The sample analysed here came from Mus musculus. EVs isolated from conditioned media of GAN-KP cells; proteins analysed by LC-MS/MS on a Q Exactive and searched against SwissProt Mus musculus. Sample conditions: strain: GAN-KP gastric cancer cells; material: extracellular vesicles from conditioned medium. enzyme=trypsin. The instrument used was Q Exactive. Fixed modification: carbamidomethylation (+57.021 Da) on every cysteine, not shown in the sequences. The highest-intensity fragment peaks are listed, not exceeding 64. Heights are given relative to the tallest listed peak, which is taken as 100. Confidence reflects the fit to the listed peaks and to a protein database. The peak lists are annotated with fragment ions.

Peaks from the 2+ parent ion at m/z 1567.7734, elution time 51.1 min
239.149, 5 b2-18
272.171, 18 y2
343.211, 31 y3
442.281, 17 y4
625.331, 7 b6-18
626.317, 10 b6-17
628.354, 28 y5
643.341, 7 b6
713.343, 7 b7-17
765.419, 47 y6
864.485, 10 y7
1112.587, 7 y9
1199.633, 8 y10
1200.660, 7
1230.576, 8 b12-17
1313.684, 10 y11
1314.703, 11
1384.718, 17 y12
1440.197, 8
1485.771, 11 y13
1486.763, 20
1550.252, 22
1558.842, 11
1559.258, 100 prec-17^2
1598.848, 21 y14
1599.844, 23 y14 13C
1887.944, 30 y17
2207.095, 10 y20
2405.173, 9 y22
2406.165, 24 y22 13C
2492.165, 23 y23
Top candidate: QKTGLDSPTGFDSSDITANSFTVHWVAPR
Conf.: 99%
Next best: none close
PTMs: none | Elemental formula: C138H208N38O46 | Theoretical neutral mass: 3133.5105 Da | Precursor error: +6.9 ppm | Protein: Fibronectin (Fn1, P11276) | Precursor neutral mass: 3133.532 Da